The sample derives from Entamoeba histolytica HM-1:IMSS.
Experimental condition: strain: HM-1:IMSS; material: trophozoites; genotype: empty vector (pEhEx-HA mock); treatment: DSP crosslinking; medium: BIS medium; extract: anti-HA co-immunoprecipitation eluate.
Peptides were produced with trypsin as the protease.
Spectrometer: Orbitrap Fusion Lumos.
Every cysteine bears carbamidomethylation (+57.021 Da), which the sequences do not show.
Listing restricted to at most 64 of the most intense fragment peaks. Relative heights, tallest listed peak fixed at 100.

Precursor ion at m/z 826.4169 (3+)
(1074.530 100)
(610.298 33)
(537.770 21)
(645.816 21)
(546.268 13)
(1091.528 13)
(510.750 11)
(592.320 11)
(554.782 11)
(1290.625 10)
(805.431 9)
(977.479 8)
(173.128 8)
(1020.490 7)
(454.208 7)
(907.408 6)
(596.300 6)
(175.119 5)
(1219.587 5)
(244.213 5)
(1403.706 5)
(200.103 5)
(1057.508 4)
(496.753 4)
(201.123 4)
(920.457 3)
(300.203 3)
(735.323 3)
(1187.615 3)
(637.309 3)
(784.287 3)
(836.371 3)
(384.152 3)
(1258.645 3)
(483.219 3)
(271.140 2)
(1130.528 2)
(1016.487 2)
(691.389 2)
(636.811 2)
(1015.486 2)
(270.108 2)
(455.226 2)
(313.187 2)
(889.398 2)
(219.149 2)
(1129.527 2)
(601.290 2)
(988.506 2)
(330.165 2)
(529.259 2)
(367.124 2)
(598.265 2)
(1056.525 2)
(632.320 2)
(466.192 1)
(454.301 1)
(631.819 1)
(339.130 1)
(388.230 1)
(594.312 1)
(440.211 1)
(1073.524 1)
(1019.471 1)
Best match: SIEMHHTALAQAIPGDNVGFNVR (high)
Modified residues: none
Precursor mass error: +0.3 ppm
Matched intensity: 86%
Cleavages seen: 18 of 22
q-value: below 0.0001
From protein: Elongation factor 1-alpha (EHI_011210, P31018)
Organism: Entamoeba histolytica
Order taken from the database: S1-I2, M4-H5, G19-F20, N21-V22
Assigned peaks:
175.119,y1
388.230,y3
592.320,y5
691.389,y6
805.431,y7
920.457,y8
977.479,y9
1074.530,y10
537.770,y10++
1187.615,y11
594.312,y11++
1258.645,y12
201.123,b2
330.165,b3
598.265,b5
735.323,b6
836.371,b7
907.408,b8
454.208,b8++
1020.490,b9
510.750,b9++
1091.528,b10
546.268,b10++
1219.587,b11
610.298,b11++
1290.625,b12
645.816,b12++
1403.706,b13
1056.525,y10-H2O
1057.508,y10-NH3
529.259,y10-NH3++
889.398,b8-H2O
1073.524,b10-H2O
601.290,b11-H2O++
636.811,b12-H2O++
173.128,a2
200.103,internal AQ
270.108,internal PGD
271.140,internal AQA
313.187,internal LAQ
384.152,internal PGDN
483.219,internal PGDNV
637.309,b12-H2O++ isotope